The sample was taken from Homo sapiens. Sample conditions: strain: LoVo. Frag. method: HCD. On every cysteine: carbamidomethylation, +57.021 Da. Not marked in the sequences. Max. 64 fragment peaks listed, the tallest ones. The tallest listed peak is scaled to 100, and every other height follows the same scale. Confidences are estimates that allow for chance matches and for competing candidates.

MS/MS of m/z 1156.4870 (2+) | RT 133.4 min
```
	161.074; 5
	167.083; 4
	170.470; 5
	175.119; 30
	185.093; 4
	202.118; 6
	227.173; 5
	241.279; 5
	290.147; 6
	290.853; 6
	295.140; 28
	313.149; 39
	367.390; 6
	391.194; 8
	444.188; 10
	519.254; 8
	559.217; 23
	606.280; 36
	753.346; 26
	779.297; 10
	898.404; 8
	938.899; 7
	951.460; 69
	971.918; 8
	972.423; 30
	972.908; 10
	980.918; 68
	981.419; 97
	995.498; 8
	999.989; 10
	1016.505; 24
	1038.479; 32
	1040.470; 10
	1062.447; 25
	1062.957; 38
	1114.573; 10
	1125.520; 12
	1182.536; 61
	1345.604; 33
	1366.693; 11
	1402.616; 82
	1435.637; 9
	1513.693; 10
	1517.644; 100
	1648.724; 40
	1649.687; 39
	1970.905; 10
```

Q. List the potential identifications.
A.
1. GMYPSQMN(deam)GYGSSPTFSQTDR | 99%

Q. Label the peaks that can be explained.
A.
a2+ 161.074
internal PS-H2O 167.083
y1+ 175.119
internal PS 185.093
y2+ 290.147
internal PSQ-H2O 295.140
internal PSQ 313.149
y3+ 391.194
internal PSQM 444.188
y4+ 519.254
internal PSQMN(deam) 559.217
y5+ 606.280
y6+ 753.346
y8+ 951.460
y18-H2O++ 971.918
y18-NH3++ 972.423
y18++ 980.918
y18++ isotope 981.419
y9+ 1038.479
y19++ 1062.447
y19++ isotope 1062.957
y10+ 1125.520
y11+ 1182.536
y12+ 1345.604
y13+ 1402.616
y14+ 1517.644
y15+ 1648.724

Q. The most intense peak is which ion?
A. m/z 1517.644 is assigned as y14+, that is, the last 14 residues (NGYGSSPTFSQTDR), charge 1+.

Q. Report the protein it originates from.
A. Epidermal growth factor receptor kinase substrate 8 (EPS8, Q12929), residues 13 to 33.